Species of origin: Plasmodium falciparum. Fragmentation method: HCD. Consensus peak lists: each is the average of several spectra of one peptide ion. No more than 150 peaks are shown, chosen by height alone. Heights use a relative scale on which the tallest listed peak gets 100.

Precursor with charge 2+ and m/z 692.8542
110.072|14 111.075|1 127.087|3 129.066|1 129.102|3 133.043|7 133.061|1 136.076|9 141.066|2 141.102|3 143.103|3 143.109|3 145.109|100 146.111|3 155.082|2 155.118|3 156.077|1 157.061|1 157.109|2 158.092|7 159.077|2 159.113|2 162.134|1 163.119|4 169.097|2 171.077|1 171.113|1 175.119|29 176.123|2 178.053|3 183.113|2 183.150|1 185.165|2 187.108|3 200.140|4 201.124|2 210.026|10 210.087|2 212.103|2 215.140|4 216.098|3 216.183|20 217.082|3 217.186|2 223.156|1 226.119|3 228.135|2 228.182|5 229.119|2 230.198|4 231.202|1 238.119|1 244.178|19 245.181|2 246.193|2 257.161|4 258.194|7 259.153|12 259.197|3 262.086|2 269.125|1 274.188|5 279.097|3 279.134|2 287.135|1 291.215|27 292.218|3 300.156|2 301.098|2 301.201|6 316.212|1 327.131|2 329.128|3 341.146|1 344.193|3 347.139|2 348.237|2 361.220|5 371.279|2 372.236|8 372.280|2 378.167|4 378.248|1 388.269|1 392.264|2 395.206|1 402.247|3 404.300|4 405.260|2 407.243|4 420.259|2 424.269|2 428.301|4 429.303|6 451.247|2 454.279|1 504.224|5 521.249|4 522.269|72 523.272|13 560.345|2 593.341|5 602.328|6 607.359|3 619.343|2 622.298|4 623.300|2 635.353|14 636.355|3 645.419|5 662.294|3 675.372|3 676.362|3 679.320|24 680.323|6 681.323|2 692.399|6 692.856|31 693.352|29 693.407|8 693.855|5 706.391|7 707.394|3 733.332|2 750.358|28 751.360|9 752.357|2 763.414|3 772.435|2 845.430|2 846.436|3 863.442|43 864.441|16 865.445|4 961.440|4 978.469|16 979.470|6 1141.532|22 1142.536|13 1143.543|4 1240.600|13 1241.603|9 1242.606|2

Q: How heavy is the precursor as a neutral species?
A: 1383.694 Da = 2 × (m/z − 1.00728).

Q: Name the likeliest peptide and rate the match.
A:
  (+144.10)-VYDLAGTC(+57.02)SVR	99%

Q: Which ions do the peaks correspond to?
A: 175.119 = y1 +R | 274.188 = y2 +V | 361.220 = y3 +S | 521.249 = y4 +C(+57.02) | 622.298 = y5 +T | 679.320 = y6 +G | 750.358 = y7 +A | 863.442 = y8 +L | 978.469 = y9 +D | 1141.532 = y10 +Y | 244.178 = b1 +(+144.10)-V | 407.243 = b2 +Y | 522.269 = b3 +D | 635.353 = b4 +L | 706.391 = b5 +A | 763.414 = b6 +G | 157.109 = y1-H2O | 158.092 = y1-NH3 | 257.161 = y2-NH3 | 344.193 = y3-NH3 | 504.224 = y4-NH3 | 662.294 = y6-NH3 | 733.332 = y7-NH3 | 845.430 = y8-H2O | 961.440 = y9-NH3 | 216.183 = a1 | 607.359 = a4 | 692.856 = prec++ | 129.066 = internal-AG | 141.066 = internal-GT-H2O | 159.077 = internal-GT | 159.113 = internal-SV-CO | 169.097 = internal-SV-H2O | 187.108 = internal-SV | 201.124 = internal-DL-CO | 229.119 = internal-DL | 262.086 = internal-TC(+57.02) | 279.097 = internal-YD | 300.156 = internal-DLA | 329.128 = internal-C(+57.02)SV-H2O | 347.139 = internal-C(+57.02)SV | 133.043 = imm. C(cam) | 136.076 = imm. Y | 145.109 = tag ion | 146.111 = tag ion 13C | 176.123 = y1 13C | 217.186 = a1 13C | 245.181 = b1 13C | 523.272 = b3 13C | 623.300 = y5 13C | 636.355 = b4 13C | 680.323 = y6 13C | 681.323 = y6 13C2 | 693.352 = prec++ 13C | 693.855 = prec++ 13C2 | 707.394 = b5 13C | 751.360 = y7 13C | 752.357 = y7 13C2 | 864.441 = y8 13C | 865.445 = y8 13C2 | 979.470 = y9 13C | 1142.536 = y10 13C | 1143.543 = y10 13C2

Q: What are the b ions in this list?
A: b1, b2, b3, b4, b5 and b6.